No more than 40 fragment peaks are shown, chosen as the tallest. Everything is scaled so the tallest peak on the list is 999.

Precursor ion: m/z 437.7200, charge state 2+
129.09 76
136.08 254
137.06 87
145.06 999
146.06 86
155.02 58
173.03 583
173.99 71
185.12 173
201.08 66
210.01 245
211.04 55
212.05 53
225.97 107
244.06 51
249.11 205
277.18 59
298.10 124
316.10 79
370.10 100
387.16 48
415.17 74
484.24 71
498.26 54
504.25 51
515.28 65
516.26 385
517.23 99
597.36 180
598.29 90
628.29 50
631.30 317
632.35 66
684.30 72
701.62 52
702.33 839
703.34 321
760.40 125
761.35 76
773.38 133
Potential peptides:
* TAADTVMR(+10.01): 99%
Calculated monoisotopic mass: 873.4254 Da; Explained intensity: 68%; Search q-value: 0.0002; From protein: Asparagine synthetase [glutamine-hydrolyzing] 2 (ASN2, P49090); Residues: 538-545; Observed mass: 873.425 Da
Labelled peaks: 185.12 [y1+] | 316.10 [y2+] | 415.17 [y3+] | 516.26 [y4+] | 631.30 [y5+] | 702.33 [y6+] | 773.38 [y7+] | 387.16 [y7++] | 173.03 [b2+] | 244.06 [b3+] | 298.10 [y2-H2O+] | 498.26 [y4-H2O+] | 684.30 [y6-H2O+] | 155.02 [b2-H2O+] | 225.97 [b3-H2O+] | 145.06 [a2+] | 517.23 [y4+ isotope] | 632.35 [y5+ isotope] | 703.34 [y6+ isotope]

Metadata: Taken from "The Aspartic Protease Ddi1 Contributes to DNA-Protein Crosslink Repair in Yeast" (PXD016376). Taxon: Saccharomyces cerevisiae. Sample details: material: chromatin fraction. The sample was digested using trypsin. The instrument was Orbitrap Fusion, and the fragmentation method was HCD. Low-resolution MS/MS; allow 0.5 m/z on fragment masses.